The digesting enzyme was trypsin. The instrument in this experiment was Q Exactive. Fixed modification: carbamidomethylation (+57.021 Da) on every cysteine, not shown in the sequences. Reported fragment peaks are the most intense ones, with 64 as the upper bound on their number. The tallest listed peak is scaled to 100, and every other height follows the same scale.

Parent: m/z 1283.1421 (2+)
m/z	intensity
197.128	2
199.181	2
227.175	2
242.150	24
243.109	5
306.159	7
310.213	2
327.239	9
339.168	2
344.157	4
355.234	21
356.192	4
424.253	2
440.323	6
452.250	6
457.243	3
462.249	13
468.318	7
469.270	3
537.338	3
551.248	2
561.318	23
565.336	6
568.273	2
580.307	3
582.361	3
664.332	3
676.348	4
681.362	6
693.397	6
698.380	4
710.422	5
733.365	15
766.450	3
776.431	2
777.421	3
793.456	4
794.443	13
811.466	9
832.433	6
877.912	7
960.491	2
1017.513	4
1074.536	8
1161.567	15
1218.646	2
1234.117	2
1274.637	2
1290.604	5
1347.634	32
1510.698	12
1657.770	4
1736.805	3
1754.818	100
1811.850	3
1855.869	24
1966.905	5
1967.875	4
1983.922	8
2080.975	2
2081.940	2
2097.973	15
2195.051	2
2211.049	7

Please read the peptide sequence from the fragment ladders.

The precursor ion at m/z 1283.1421 carries charge 2+, so its neutral mass is 2564.270 Da.

We read the y series from the C-terminus, starting from water plus a proton (19.018):
y2 306.159: +287.141 = a gap that could be M + R, or T + W
y? 462.249: +156.090 = a gap that could be R, or G + V
y? 561.318: +99.069 = V
y? 676.348: +115.030 = D
y? 733.365: +57.017 = G
y? 832.433: +99.068 = V
y? 960.491: +128.058 = Q
y? 1017.513: +57.022 = G
y? 1074.536: +57.023 = G
y? 1161.567: +87.031 = S
y? 1290.604: +129.037 = E
y? 1347.634: +57.030 = G
y? 1510.698: +163.064 = Y
y? 1657.770: +147.072 = F
y? 1754.818: +97.048 = P
y? 1855.869: +101.051 = T
y? 1983.922: +128.053 = Q
y? 2097.973: +114.051 = N
y? 2211.049: +113.076 = L/I
MH+ - last y ion: 354.23 = residues left unassigned

b ladder as read from the N-terminus, with a proton (1.007) as the base:
b? 242.150: +241.143 = a gap that could be L/I + Q
b? 355.234: +113.084 = L/I
b? 468.318: +113.084 = L/I
b? 582.361: +114.043 = N
b? 710.422: +128.061 = Q
b? 811.466: +101.044 = T
b? 1218.646: +407.180 = residues left unassigned

From these steps alone: [gap 241.143]LLNQTPFYGESGGQVGDV[gap 156.090][gap 287.141]. L = Leu or Ile.

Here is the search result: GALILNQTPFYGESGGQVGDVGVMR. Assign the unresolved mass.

Gap 241.143 -> GAL (241.143)
Gap 156.090 -> GV (156.090)
Gap 287.141 -> MR (287.142)
Peptide mass: 2564.269 Da (calculated).

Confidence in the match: near certain
Fragment annotation:
- 1754.818: y17
- 1347.634: y14
- 242.150: b3
- 1855.869: y18
- 561.318: y5
- 355.234: b4
- 733.365: y7
- 2097.973: y20
- 1161.567: y12
- 794.443: b8-17
- 462.249: y4
- 1510.698: y15
- 811.466: b8
- 327.239: a4
- 1983.922: y19
- 1074.536: y11
- 2211.049: y21
- 877.912: y17^2+
- 468.318: b5
- 306.159: y2
- 565.336: b6-17
- 832.433: y8
- 693.397: b7-17
- 440.323: a5
- 710.422: b7
- 1966.905: y19-17
- 243.109: int NQ
- 1290.604: y13
- 356.192: int LNQ
- 793.456: b8-18
- 344.157: int NQT
- 1017.513: y10
- 1657.770: y16
- 676.348: y6
- 457.243: int LNQT
- 582.361: b6
- 1736.805: y17-18
- 960.491: y9
- 227.175: int LI
- 199.181: int LI-28
- 1218.646: b11
- 1274.637: parent-17^2+